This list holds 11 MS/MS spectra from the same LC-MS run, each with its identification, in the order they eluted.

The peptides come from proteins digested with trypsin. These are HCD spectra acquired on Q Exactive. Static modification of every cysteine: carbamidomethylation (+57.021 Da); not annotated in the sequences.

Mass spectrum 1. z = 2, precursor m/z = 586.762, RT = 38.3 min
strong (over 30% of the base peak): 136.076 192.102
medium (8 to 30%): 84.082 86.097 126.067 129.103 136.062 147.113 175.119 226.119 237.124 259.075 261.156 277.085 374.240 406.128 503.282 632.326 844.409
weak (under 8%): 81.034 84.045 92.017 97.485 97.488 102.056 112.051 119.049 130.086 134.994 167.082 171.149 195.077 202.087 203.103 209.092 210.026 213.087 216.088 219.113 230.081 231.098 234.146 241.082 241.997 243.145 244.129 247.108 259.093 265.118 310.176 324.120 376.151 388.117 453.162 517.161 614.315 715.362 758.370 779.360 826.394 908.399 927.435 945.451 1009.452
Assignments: 136.076 Y immonium | 129.103 y1-18 | 237.124 a2 | 147.113 y1 | 261.156 y2 | 84.082 K-17 immonium | 374.240 y3 | 844.409 y7-64 | 259.075 EM(+15.99)-18 internal | 86.097 L/I immonium | 632.326 y5 | 277.085 EM(+15.99) internal | 503.282 y4 | 406.128 EM(+15.99)E internal | 779.360 y6 | 247.108 b2-18 | 265.118 b2 | 130.086 y1-17 | 259.093 EE internal | 908.399 y7 | 388.117 EM(+15.99)E-18 internal | 715.362 y6-64 | 945.451 y8-64 | 213.087 TE-18 internal | 203.103 TE-28 internal | 84.045 E-18 immonium | 102.056 E immonium | 376.151 b3-18 | 244.129 y2-17 | 231.098 TE internal | 241.082 EE-18 internal | 1009.452 y8 | 243.145 y2-18 | 614.315 y5-18
Match: YTEM(+15.99)EELNK, probability 0.99
Formula: C49H77N11O20S
Precursor neutral mass: 1171.509 Da

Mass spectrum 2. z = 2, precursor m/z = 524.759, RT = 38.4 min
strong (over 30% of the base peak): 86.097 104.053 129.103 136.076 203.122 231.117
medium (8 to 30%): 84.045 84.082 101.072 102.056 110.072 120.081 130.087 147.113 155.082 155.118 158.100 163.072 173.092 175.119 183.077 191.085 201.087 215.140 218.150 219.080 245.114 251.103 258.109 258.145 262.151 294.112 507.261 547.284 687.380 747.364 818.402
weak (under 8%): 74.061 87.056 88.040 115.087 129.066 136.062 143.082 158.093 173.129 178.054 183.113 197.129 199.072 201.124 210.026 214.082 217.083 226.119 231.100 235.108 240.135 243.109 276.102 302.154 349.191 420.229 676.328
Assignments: 203.122 a2 | 231.117 b2 | 104.053 M immonium | 175.119 y1 | 818.402 y8 | 84.045 E-18 immonium | 102.056 E immonium | 547.284 y5 | 747.364 y7 | 676.328 y6 | 74.061 T immonium | 302.154 b3 | 158.093 y1-17
Match: VMAAEAEATR, probability 0.98
Formula: C42H73N13O16S
Precursor neutral mass: 1047.503 Da

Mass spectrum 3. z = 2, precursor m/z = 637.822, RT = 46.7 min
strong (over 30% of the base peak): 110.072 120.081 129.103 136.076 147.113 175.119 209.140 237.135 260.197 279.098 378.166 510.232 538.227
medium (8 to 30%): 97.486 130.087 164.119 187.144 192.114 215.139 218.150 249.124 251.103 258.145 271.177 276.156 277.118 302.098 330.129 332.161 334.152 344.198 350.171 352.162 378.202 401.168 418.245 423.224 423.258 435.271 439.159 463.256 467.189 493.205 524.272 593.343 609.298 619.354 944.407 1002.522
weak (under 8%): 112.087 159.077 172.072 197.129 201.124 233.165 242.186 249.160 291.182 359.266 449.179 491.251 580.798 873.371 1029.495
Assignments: 147.113 y1 | 129.103 y1-18 | 130.087 y1-17 | 218.150 y2 | 944.407 b9 | 1002.522 y9 | 873.371 b8 | 172.072 b2 | 201.124 y2-17 | 580.798 y11(2+) | 112.087 R-17 immonium
Match: NGTDVDRDALAK, probability 0.90
Formula: C51H87N17O21
Precursor neutral mass: 1273.629 Da

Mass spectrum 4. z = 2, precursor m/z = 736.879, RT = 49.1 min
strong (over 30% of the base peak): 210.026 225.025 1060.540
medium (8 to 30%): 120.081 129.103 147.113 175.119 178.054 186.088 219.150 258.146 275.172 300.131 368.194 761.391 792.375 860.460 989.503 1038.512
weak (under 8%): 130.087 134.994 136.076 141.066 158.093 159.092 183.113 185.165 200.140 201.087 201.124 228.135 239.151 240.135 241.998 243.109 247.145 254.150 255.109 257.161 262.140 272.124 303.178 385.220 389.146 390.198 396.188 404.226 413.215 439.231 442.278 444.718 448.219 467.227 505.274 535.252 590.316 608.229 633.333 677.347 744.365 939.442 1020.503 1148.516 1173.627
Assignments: 1060.540 y10 | 989.503 y9 | 761.391 y7 | 860.460 y8 | 186.088 b3 | 300.131 b4 | 175.119 y1 | 396.188 b5-17 | 633.333 y6 | 1173.627 y11 | 505.274 y5 | 385.220 a5 | 413.215 b5 | 404.226 y4 | 303.178 y3 | 744.365 y7-17 | 467.227 b6-17 | 158.093 a3 | 243.109 GAN internal
Match: GGANIAEVQQTTGAR, probability 0.99
Formula: C59H101N21O23
Precursor neutral mass: 1471.743 Da

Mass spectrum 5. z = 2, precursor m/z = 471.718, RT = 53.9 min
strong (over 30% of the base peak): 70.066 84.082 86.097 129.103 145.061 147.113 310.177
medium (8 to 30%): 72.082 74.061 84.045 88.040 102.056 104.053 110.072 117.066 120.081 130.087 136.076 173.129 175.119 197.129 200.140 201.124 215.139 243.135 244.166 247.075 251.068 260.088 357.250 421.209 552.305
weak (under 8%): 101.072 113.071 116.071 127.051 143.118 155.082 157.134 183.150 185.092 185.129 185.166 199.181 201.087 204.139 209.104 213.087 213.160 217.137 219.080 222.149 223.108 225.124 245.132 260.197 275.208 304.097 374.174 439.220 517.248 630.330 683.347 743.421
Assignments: 86.097 L/I immonium | 129.103 y1-18 | 84.082 K-17 immonium | 147.113 y1 | 145.061 b2 | 310.177 y2 | 136.076 Y immonium | 130.087 y1-17 | 260.088 b3 | 117.066 a2 | 102.056 E immonium | 104.053 M immonium | 421.209 y3-18 | 84.045 E-18 immonium | 552.305 y4 | 88.040 D immonium | 683.347 y5 | 374.174 MLE internal | 304.097 GDM internal | 439.220 y3 | 127.051 b2-18
Match: SGDMLEYK, probability 0.99
Formula: C40H63N9O15S
Precursor neutral mass: 941.421 Da

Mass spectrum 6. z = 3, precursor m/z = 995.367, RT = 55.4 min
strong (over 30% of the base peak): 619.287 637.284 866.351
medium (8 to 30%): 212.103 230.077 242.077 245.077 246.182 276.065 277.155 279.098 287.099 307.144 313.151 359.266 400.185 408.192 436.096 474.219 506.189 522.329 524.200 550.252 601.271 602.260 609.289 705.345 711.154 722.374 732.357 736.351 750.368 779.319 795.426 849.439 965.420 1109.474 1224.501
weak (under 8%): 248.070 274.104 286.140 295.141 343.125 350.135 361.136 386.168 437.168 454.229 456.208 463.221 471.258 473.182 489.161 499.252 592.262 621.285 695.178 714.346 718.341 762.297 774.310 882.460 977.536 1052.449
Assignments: 619.287 y5 | 866.351 y7 | 408.192 y3 | 779.319 y6 | 307.144 y2 | 965.420 y8 | 602.260 y5-17 | 1109.474 y10 | 287.099 NDG internal | 313.151 PNT internal | 436.096 CDC internal | 1224.501 y11 | 400.185 NDGL internal | 473.182 CPNT internal | 499.252 b5 | 386.168 b4 | 295.141 PNT-18 internal | 762.297 y6-17 | 1052.449 y9 | 286.140 DGL internal | 774.310 b7 | 471.258 a5
Match: VNDGLCDCCDGSDEYDGSVSCPNTCK, probability 0.90
Formula: C113H174N34O51S5
Precursor neutral mass: 2983.079 Da

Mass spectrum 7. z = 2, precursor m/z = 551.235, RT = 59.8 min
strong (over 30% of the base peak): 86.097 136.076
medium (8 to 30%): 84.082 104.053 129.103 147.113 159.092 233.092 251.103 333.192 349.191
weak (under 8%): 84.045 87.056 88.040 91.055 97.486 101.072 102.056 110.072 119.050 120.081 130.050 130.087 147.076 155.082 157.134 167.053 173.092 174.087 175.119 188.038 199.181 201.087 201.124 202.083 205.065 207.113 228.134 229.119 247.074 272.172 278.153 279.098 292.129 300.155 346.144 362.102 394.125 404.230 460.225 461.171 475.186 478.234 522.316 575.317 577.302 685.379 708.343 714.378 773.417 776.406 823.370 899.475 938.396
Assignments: 136.076 Y immonium | 147.113 y1 | 129.103 y1-18 | 251.103 a2 | 84.082 K-17 immonium | 104.053 M immonium | 349.191 y3 | 394.125 b3 | 130.087 y1-17 | 478.234 y4 | 278.153 y2 | 84.045 E-18 immonium | 823.370 y7 | 362.102 DDM internal | 300.155 VEA internal | 938.396 y8 | 279.098 b2 | 102.056 E immonium | 247.074 DM internal | 577.302 y5 | 460.225 y4-18 | 229.119 VE internal | 201.087 EA internal | 88.040 D immonium | 346.144 DMV internal | 461.171 DDMV internal | 201.124 VE-28 internal | 173.092 EA-28 internal | 475.186 DMVE internal | 708.343 y6
Match: YDDMVEAMK, probability 0.99
Formula: C46H72N10O17S2
Precursor neutral mass: 1100.455 Da

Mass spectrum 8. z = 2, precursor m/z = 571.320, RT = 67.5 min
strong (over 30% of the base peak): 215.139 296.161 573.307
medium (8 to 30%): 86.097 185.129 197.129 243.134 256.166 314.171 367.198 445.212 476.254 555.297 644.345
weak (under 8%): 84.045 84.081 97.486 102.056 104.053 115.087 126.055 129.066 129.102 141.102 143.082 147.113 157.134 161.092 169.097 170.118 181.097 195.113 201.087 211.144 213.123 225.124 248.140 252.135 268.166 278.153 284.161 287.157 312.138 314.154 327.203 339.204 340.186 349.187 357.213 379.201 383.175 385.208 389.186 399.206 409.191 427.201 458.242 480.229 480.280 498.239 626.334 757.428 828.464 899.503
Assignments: 573.307 y5 | 215.139 a2 | 296.161 b3-18 | 86.097 L/I immonium | 644.345 y6 | 476.254 y4 | 243.134 b2 | 367.198 b4-18 | 256.166 IAA internal | 314.171 b3 | 555.297 y5-18 | 185.129 IA internal | 157.134 IA-28 internal | 169.097 AP internal | 278.153 y2 | 899.503 y9 | 757.428 y7 | 427.201 PPTM internal | 225.124 b2-18 | 828.464 y8 | 385.208 b4 | 141.102 AP-28 internal | 287.157 y5(2+) | 147.113 y1 | 379.201 y3 | 102.056 a1 | 115.087 AA-28 internal | 143.082 AA internal | 84.045 E-18 immonium | 458.242 y4-18 | 195.113 PP internal | 626.334 y6-18 | 129.102 y1-18 | 357.213 a4 | 327.203 AALA internal | 480.280 b5-18 | 104.053 M immonium | 84.081 K-17 immonium
Match: EIAALAPPTMK, probability 0.99
Formula: C51H88N12O15S
Precursor neutral mass: 1140.625 Da

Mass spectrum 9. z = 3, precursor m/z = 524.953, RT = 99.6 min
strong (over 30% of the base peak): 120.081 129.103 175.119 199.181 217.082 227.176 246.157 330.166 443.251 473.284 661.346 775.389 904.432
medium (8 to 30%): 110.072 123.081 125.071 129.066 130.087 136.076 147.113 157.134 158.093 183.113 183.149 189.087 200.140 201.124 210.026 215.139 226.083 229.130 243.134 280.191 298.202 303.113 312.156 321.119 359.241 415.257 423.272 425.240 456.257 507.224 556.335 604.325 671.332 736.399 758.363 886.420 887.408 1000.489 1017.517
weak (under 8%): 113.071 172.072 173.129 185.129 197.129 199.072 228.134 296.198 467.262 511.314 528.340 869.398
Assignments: 199.181 a2 | 473.284 y4 | 330.166 ISE internal | 217.082 SE internal | 775.389 y7 | 175.119 y1 | 443.251 b4 | 661.346 y6 | 904.432 y8 | 227.176 b2 | 246.157 y2 | 887.408 y8-17 | 425.240 b4-18 | 359.241 y3 | 604.325 y5 | 189.087 SE-28 internal | 886.420 y8-18 | 312.156 ISE-18 internal | 243.134 EL internal | 556.335 b5 | 200.140 NI-28 internal | 215.139 EL-28 internal | 456.257 y4-17 | 415.257 a4 | 201.124 IS internal | 758.363 y7-17 | 1017.517 y9 | 229.130 y2-17 | 183.113 IS-18 internal | 1000.489 y9-17 | 157.134 IA-28 internal | 303.113 NGM internal | 158.093 y1-17 | 199.072 SE-18 internal | 185.129 IA internal | 228.134 NI internal | 172.072 NG internal | 173.129 IS-28 internal | 296.198 b3-18 | 528.340 a5
Match: IISELIENGMNIAR, probability 0.99
Formula: C67H117N19O22S
Precursor neutral mass: 1571.837 Da

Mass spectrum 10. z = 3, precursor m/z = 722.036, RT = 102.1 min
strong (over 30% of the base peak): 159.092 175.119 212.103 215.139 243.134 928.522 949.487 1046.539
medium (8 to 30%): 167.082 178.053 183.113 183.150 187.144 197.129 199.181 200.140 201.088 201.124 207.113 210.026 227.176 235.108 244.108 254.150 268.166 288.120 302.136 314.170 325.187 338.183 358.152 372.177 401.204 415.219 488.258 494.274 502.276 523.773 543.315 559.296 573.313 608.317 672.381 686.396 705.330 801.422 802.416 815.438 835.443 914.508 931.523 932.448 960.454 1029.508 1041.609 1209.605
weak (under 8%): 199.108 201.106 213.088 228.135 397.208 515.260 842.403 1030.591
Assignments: 1046.539 y9 | 212.103 PN internal | 949.487 y8 | 159.092 W immonium | 215.139 a2 | 175.119 y1 | 243.134 b2 | 835.443 y7 | 1209.605 y10 | 608.317 y5 | 372.177 b3 | 1029.508 y9-17 | 358.152 NGW internal | 494.274 y4 | 523.773 y9(2+) | 200.140 LN-28 internal | 338.183 y2 | 325.187 PNI internal | 244.108 GW internal | 705.330 y6-17 | 842.403 b7 | 228.135 LN internal | 515.260 y9-17(2+)
Match: IEELNGWIYPNINNGVYR, probability 0.99
Formula: C99H146N26O29
Precursor neutral mass: 2163.086 Da

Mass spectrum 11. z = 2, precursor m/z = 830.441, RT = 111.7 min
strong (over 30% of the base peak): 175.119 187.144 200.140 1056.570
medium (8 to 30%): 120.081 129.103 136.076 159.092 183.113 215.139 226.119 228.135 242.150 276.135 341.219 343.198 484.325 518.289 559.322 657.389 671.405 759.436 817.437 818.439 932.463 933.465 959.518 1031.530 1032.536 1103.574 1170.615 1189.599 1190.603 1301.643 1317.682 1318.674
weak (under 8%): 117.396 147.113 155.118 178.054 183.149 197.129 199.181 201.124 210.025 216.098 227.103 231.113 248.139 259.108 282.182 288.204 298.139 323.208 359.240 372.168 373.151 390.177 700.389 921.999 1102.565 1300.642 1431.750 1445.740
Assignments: 1056.570 y10 | 187.144 a2 | 175.119 y1 | 1170.615 y11 | 1318.674 y12+i | 1317.682 y12 | 343.198 b3 | 215.139 b2 | 120.081 F immonium | 759.436 y7 | 242.150 LQ internal | 276.135 QF internal | 1301.643 b12 | 559.322 y5 | 959.518 y9 | 183.113 TV-18 internal | 359.240 y3 | 248.139 QF-28 internal | 227.103 PE internal | 298.139 PEA internal | 288.204 y2 | 201.124 TV internal | 197.129 b2-18 | 1445.740 y13 | 390.177 QFN internal
Match: TLQFNPEATVAEALR, probability 0.99
Formula: C73H118N20O24
Precursor neutral mass: 1658.867 Da